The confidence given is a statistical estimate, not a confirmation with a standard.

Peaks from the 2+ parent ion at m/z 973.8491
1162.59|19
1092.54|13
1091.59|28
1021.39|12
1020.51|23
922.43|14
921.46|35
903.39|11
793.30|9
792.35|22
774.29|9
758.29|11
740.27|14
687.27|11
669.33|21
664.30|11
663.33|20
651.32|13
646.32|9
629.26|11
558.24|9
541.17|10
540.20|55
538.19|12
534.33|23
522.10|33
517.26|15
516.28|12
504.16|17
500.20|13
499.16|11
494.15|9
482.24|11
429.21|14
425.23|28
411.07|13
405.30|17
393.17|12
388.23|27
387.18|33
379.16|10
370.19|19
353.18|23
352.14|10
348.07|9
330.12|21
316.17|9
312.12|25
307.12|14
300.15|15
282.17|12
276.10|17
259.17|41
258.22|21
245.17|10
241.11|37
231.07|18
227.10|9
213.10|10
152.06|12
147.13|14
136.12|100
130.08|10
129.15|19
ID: unidentified
Neutral mass: 1945.684 Da

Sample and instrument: The sample is from Mus musculus. Run on Orbitrap Fusion Lumos. Low-resolution MS/MS; allow 0.5 m/z on fragment masses.